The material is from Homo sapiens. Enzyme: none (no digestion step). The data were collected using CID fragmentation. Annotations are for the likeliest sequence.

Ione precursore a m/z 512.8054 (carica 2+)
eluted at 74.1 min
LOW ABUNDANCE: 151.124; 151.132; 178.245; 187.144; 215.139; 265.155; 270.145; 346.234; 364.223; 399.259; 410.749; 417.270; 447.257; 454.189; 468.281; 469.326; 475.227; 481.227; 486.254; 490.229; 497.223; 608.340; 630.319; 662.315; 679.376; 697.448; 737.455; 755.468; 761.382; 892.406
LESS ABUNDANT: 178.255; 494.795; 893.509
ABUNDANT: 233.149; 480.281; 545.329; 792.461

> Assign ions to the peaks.
233.149 → y2 +TL
346.234 → y3 +L
417.270 → y4 +A
545.329 → y5 +Q
755.468 → y7 +PI
270.145 → b3 +APT
480.281 → b5 +PI
608.340 → b6 +Q
679.376 → b7 +A
792.461 → b8 +L
893.509 → b9 +T
215.139 → y2-H2O
399.259 → y4-H2O
737.455 → y7-H2O

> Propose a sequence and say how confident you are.
APTPIQALTL (99%)

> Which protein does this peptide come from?
ATP-dependent RNA helicase DDX24 (DDX24, Q9GZR7), residues 214 to 223.

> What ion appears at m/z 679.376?
m/z 679.376 represents b7, namely the first 7 residues (APTPIQA), charge 1+.

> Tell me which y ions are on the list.
y2, y3, y4, y5 and y7.

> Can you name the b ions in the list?
b3, b5, b6, b7, b8 and b9.